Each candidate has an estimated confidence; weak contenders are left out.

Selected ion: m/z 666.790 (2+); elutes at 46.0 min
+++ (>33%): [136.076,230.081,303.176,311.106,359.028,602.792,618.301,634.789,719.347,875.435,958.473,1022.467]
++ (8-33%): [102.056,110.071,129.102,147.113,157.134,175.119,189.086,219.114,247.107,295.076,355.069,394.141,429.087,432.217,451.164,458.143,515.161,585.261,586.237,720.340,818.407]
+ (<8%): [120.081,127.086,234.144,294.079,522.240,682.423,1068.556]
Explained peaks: 102.06 is Imm-E | 136.08 is Imm-Y | 175.12 is y1 | 247.11 is b2-CH4SO | 295.08 is int M[Oxidation]M[Oxidation] | 303.18 is y2 | 311.11 is b2 | 394.14 is b3-CH4SO | 432.22 is y3 | 451.16 is b4-CH4SO | 458.14 is b3 | 515.16 is b4 | 585.26 is y9^2+ | 618.30 is y4 | 634.79 is p-CH4SO^2+ | 719.35 is y5 | 818.41 is y6 | 875.44 is y7 | 958.47 is y8-CH4SO | 1022.47 is y8
Potential peptides:
1) YM[Oxidation]M[Oxidation]GVTWEQR (confident)
Formula: C57H85N15O18S2
Intensity explained: 66%
Bonds covered: 9 of 9
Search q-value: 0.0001
Observed mass: 1331.565 Da

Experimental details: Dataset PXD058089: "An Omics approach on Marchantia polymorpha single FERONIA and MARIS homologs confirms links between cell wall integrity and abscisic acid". The sample under study is from Marchantia polymorpha. Recorded for this sample: run type: fraction series; material: thallus with rhizoids; pooled conditions: Tak-1, Tak-2, Mpfer-1, Mpmri-1; extract: strong cation exchange fractionation; fraction: SCX fraction 7. Proteins were cut into peptides with trypsin. Setup: Q Exactive Plus, HCD.